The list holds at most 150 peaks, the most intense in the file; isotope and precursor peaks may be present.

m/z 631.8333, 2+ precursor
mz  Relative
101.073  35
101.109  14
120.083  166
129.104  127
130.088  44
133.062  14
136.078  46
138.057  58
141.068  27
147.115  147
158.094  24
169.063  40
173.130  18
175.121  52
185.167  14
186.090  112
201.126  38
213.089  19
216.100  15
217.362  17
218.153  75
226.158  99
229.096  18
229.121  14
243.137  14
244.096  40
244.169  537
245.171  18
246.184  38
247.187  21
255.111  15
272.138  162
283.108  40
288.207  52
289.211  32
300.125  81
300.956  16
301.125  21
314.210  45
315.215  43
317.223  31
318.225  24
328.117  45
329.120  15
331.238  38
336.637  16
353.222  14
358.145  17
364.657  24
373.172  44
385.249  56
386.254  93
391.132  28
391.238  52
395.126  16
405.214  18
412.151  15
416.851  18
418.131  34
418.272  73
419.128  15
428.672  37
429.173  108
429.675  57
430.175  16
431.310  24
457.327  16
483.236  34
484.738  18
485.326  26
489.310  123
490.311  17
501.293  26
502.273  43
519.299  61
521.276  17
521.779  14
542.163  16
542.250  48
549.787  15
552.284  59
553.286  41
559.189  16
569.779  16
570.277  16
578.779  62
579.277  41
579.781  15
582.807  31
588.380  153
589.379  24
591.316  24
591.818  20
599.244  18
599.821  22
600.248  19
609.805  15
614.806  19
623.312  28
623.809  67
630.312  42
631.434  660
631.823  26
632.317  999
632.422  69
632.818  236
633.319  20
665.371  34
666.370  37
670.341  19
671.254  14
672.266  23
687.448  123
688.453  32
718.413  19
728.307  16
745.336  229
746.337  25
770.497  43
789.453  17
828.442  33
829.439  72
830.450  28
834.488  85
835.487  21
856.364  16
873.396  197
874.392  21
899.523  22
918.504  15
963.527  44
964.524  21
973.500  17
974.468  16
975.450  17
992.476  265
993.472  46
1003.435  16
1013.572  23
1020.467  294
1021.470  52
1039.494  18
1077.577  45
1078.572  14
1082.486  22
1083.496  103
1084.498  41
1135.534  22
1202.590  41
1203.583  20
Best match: ANNEM(ox)VVASLAK [secure]
Mods: oxidation on M5; Error: +14.6 ppm; Matched intensity: 22%; Backbone bonds with an ion: 10 of 11; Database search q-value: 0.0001; Observed mass: 1261.652 Da; Residues whose order the peaks leave open: A1-N2
Fragment ions:
mz,ion
101.109,K immonium
129.104,y1-18
130.088,y1-17
147.115,y1
158.094,a2
169.063,b2-17
186.090,b2
201.126,y2-17
218.153,y2
272.138,a3
283.108,b3-17
314.210,y3-17
331.238,y3
391.132,int NEM(ox)
412.151,b4-17
418.272,y4
429.173,b4
430.175,b4 13C
489.310,y5
490.311,y5 13C
559.189,b5-17
588.380,y6
589.379,y6 13C
623.312,precursor-17^2+
687.448,y7
688.453,y7 13C
834.488,y8
835.487,y8 13C
963.527,y9
964.524,y9 13C
1013.572,y10-64
1077.577,y10
1078.572,y10 13C

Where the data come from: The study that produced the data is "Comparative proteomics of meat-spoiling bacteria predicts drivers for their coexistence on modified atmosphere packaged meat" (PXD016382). Recorded for this sample: material: bacterial cells; medium: meat simulation medium; time: exponential growth phase. Protein digestion was performed with trypsin. Recorded with HCD fragmentation (instrument: Q Exactive HF-X).